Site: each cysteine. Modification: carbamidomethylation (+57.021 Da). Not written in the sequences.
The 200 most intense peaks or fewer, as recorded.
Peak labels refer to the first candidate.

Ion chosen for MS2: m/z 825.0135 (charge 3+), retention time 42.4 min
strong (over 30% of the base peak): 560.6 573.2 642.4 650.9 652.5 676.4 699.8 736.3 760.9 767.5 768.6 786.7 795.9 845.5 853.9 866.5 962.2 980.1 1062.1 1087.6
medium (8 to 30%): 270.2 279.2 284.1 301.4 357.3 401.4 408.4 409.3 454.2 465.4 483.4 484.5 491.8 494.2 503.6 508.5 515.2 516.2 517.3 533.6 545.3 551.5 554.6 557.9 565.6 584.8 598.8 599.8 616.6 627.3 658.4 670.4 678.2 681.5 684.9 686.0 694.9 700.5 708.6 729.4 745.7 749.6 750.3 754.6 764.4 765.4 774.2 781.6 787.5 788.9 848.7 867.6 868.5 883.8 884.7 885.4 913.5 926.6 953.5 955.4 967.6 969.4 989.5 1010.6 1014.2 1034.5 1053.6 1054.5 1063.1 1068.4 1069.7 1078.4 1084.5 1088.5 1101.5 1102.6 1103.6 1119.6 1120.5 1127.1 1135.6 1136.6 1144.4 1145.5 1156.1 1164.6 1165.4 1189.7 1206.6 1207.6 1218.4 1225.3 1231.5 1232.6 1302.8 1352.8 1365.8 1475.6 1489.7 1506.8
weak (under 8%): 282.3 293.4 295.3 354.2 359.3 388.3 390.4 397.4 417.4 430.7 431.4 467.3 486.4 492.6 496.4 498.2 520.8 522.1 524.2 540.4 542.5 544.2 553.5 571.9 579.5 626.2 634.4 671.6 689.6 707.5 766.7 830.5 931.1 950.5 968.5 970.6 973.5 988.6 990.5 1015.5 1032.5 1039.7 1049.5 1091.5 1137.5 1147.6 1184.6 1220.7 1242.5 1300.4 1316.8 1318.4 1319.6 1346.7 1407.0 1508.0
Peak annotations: 408.4 is y4; 652.5 is y6 +DE; 767.5 is y7 +D; 866.5 is y8 +V; 967.6 is y9 +T; 830.5 is y16 2+; 980.1 is y19 2+ +PSD; 1087.6 is b11; 573.2 is b12 2+ +G; 616.6 is b13 2+ +S; 1506.8 is b16 +SST; 853.9 is b18 2+ +TV; 1062.1 is b22 2+; 1135.6 is b23 2+ +F; 390.4 is y4-H2O; 634.4 is y6-H2O; 681.5 is b8-H2O; 650.9 is b14-H2O 2+; 867.6 is y8 M+1; 968.5 is y9 M+1; 1088.5 is b11 M+1; 1508.0 is b16 M+1
Leading candidate: TGPSGDPSDCIGSSSTTVDDEGFGK - 90%
Modifications: only the fixed ones
Formula: C99H153N27O45S
Theoretical neutral mass: 2472.0235 Da
Precursor error: -1.9 ppm
Share of listed intensity explained: 21%
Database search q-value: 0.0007
Source protein: Protein timeless (tim, P49021)
Neutral mass: 2472.019 Da
Stretches of unproven order: T1-D6, P7-D9, C10-I11, S14-T16, D20-E21, G24-K25

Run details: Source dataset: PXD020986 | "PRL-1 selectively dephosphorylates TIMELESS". The sample is from Drosophila melanogaster. Sample details: strain: S2; material: cells, immunoprecipitated gel band. Proteins were subjected to digestion with trypsin. Which instrument and fragmentation? LTQ Orbitrap Elite and CID. Expect fragment mass errors of up to 0.5 m/z.